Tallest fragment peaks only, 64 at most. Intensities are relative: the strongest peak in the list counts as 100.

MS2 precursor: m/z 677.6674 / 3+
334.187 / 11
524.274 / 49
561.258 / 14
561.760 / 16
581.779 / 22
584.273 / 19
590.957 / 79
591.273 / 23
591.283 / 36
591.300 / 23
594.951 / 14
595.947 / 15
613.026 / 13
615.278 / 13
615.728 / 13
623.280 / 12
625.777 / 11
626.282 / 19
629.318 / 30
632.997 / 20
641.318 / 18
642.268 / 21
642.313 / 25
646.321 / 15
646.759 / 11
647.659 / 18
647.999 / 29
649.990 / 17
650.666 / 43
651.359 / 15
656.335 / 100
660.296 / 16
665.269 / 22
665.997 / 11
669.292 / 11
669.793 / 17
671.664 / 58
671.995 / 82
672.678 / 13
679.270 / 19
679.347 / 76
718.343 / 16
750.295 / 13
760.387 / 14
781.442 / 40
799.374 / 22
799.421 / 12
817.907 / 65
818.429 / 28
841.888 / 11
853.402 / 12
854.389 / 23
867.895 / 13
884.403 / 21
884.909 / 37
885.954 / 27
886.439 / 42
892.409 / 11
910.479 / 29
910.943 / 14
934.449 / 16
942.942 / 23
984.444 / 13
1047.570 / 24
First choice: M(ox)LHNESQKHESIFTSVK [0.99]
Precursor mass error: -4.3 ppm | Share of listed intensity explained: 44% | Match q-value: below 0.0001
Peaks accounted for: b(3)-CH4SO+ = 334.187; y(9)++ = 524.274; b(9)++ = 561.258; b(9)++ 13C = 561.760; y(15)+++ = 590.957; b(10)++ = 625.777; precursor-CH4SO+++ = 656.335; b(11)-H2O++ = 660.296; b(11)++ = 669.292; b(11)++ 13C = 669.793; precursor-H2O+++ = 671.664; precursor-NH3+++ = 671.995; y(13)++ = 760.387; y(7)+ = 781.442; b(13)++ = 799.374; b(15)-H2O++ = 884.403; b(15)-NH3++ = 884.909; y(15)++ = 885.954; y(8)+ = 910.479; b(16)-NH3++ = 934.449; b(16)++ = 942.942; b(8)+ = 984.444

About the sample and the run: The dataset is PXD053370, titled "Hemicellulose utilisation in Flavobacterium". Biological source: Flavobacterium sp. F52. Proteolytic enzyme: trypsin. Acquisition instrument: Orbitrap Fusion.